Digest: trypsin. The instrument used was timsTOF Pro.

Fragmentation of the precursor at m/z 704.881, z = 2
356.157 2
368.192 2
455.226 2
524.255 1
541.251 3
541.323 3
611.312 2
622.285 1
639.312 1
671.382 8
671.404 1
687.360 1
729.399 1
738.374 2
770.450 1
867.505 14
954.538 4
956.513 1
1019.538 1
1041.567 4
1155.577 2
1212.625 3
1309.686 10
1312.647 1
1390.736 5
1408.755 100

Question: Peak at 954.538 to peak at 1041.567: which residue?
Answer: The residue mass of serine (S) is 87.032, which matches the gap of 87.029.

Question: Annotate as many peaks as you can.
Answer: 671.382 is y7, 770.450 is y8 +V, 867.505 is y9 +P, 954.538 is y10 +S, 1041.567 is y11 +S, 1212.625 is y13 +GN, 1309.686 is y14 +P, 368.192 is b4, 455.226 is b5 +S, 639.312 is b7 +SP, 738.374 is b8 +V, 1019.538 is b11 +PAL, 622.285 is b7-NH3, 611.312 is a7, 1408.755 is precursor, 356.157 is PGNS internal

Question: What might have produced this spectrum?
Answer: VPGNSSPVPALSAGR (confidence 0.99)

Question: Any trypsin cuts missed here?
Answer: None were missed.

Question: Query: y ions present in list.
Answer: y7, y8, y9, y10, y11, y13 and y14.

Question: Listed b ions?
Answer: b4, b5, b7, b8 and b11.